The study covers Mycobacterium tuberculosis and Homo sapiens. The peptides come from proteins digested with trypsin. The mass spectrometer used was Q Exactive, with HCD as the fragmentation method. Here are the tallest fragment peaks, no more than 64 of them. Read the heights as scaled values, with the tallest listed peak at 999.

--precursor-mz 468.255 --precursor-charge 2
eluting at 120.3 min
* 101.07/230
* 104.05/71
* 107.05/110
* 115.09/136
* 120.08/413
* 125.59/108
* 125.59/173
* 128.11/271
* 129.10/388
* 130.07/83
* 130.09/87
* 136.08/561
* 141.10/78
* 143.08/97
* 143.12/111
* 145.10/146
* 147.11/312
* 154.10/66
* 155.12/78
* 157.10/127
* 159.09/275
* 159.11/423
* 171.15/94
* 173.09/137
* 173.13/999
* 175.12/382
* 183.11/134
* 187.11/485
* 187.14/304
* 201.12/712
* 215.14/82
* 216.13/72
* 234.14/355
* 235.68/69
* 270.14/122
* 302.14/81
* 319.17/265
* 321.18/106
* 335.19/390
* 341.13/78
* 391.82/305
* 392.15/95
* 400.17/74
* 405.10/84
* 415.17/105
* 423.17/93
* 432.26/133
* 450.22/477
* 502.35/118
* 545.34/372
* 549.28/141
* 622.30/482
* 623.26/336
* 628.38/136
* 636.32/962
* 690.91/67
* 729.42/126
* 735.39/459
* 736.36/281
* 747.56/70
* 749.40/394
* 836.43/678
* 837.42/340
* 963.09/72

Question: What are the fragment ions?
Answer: y(3) 335.19, y(4) 450.22, y(6) 622.30, y(7) 735.39, y(8) 836.43, b(2) 201.12, b(7) 729.42, b(2)-H2O 183.11, a(2) 173.13

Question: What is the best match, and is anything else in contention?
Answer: VTITADKST - 99%

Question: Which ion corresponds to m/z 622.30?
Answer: m/z: 622.30 | Ion: y(6) | Description: the last 6 residues (TADKST), charge 1+

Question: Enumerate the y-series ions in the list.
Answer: y3, y4, y6, y7 and y8.

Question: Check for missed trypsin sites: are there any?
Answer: Count: 1. Location: after K7.

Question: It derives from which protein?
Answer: Immunoglobulin heavy variable 1-69 (IGHV1-69, P01742, Homo sapiens), residues 87 to 95.